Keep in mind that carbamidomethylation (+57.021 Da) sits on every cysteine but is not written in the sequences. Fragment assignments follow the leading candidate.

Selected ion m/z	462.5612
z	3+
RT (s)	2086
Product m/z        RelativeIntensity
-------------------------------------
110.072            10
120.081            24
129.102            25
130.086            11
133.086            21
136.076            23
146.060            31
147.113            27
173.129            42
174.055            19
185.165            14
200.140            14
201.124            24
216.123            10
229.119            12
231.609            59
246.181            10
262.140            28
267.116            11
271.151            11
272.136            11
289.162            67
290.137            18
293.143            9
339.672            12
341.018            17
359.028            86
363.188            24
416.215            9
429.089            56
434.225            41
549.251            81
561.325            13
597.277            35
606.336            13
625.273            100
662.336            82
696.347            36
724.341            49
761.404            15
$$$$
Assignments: 147.113: y1, 262.140: y2, 363.188: y3, 434.225: y4, 549.251: y5, 662.336: y6, 761.404: y7, 272.136: b2, 231.609: b3 2+, 625.273: b4, 724.341: b5, 129.102: y1-H2O, 130.086: y1-NH3, 416.215: y4-H2O, 597.277: a4, 696.347: a5, 201.124: int ID-CO, 229.119: int ID, 136.076: Imm-Y
Peptide candidates: {"RDW[+3.9949]YVIDATDK": "90%"}
Formula: C61H92N16O21
Calculated monoisotopic mass: 1384.6623 Da
Precursor mass error: -0.4 ppm
Share of listed intensity explained: 58%
Bonds covered: 9 of 10
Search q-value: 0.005
Organism: Cupriavidus necator
Precursor neutral mass: 1384.662 Da
Residues whose order the peaks leave open: R1-D2

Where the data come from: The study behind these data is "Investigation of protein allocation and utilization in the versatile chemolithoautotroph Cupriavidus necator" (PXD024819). The material is from Cupriavidus necator H16. Recorded for this sample: strain: H16 (DSM 428); genome: GCA_000009285.2; material: whole cells; setting: chemostat steady state; medium: minimal medium, ammonium limitation (fructose carbon source); dilution rate: 0.25 per hour. The protease used was trypsin. The fragmentation method was HCD, and the measurements were made on Q Exactive HF.